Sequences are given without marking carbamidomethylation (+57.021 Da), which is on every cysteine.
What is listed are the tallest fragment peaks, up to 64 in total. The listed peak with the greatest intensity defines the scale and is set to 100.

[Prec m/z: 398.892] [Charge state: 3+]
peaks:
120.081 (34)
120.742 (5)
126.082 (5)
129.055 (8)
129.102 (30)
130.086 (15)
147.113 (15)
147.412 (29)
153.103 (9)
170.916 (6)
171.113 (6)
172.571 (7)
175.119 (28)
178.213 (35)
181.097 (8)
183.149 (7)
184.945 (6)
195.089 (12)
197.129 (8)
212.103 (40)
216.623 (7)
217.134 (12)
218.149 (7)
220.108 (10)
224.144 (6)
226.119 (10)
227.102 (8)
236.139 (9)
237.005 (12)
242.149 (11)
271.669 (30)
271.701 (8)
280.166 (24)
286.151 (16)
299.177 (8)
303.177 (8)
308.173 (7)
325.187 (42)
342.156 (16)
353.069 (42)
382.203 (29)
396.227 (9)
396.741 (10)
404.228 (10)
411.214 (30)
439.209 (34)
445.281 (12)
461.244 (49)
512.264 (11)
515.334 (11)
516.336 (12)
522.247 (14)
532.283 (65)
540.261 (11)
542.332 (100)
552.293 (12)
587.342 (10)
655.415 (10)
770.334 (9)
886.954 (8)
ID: TPFGHIPNLAK
Confidence in the match: 0.99
Modified residues: none
Theoretical neutral mass: 1193.6557 Da
Explained intensity: 41%
Order not fixed by the main ion series: T1-G4, N8-L9
Fragment matches: 120.081 [immonium F], 129.102 [y1-H2O], 130.086 [y1-NH3], 147.113 [y1], 171.113 [a2], 181.097 [b2-H2O], 218.149 [y2], 271.669 [y5 2+], 308.173 [GHI internal], 325.187 [IPN internal], 342.156 [FGH internal], 396.227 [PNLA internal], 396.741 [y7 2+], 439.209 [PFGH internal], 445.281 [y4], 512.264 [a5], 522.247 [b5-H2O], 540.261 [b5], 542.332 [y5], 552.293 [PFGHI internal], 655.415 [y6]

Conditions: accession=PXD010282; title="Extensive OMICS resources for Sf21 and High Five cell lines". Species listed for the study: Spodoptera frugiperda and Trichoplusia ni. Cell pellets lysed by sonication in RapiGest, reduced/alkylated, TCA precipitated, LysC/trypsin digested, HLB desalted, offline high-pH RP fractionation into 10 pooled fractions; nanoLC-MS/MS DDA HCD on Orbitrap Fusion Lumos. Experimental condition: strain: High Five; material: cells; extract: tryptic peptides, high pH reversed-phase prefractionated; method: MaxQuant Andromeda peak list, HCD FTMS. Proteolysis was carried out with trypsin. Processing: isotope clusters collapsed and converted to charge 1; other peaks left as measured.